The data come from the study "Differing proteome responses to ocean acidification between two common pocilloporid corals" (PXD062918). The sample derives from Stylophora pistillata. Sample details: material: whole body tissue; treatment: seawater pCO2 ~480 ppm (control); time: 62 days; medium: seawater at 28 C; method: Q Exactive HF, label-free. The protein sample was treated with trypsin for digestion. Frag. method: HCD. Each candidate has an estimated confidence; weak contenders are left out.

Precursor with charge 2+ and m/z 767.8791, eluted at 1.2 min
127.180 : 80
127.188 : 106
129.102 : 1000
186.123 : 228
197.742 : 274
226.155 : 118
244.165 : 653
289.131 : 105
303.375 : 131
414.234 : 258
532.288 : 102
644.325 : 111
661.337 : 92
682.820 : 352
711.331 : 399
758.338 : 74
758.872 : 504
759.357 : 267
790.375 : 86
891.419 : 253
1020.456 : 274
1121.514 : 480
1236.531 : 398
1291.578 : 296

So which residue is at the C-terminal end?
K, that is, lysine.

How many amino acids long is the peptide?
Length: 13 residues.

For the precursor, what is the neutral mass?
1533.744 Da, found by subtracting 1.00728 from the m/z and multiplying the difference by 2.

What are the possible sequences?
LGKDTETEEC(cam)KPK [99%]

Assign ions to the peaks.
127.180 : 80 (n/a)
127.188 : 106 (n/a)
129.102 : 1000 (y1-18)
186.123 : 228 (int GK)
197.742 : 274 (n/a)
226.155 : 118 (y2-18)
244.165 : 653 (y2)
289.131 : 105 (int C(cam)K)
303.375 : 131 (n/a)
414.234 : 258 (b4)
532.288 : 102 (y4)
644.325 : 111 (b6)
661.337 : 92 (y5)
682.820 : 352 (y11^2)
711.331 : 399 (y12^2)
758.338 : 74 (n/a)
758.872 : 504 (prec-18^2)
759.357 : 267 (prec-17^2)
790.375 : 86 (y6)
891.419 : 253 (y7)
1020.456 : 274 (y8)
1121.514 : 480 (y9)
1236.531 : 398 (y10)
1291.578 : 296 (b11)

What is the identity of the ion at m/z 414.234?
The ion b4 accounts for m/z 414.234: the first 4 residues (LGKD), charge 1+.

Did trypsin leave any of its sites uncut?
Cleavage was missed after K3, for a total of 1.

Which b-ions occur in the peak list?
b4, b6 and b11.

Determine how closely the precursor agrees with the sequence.
The calculated m/z is 767.8745, so the error is +6.0 ppm.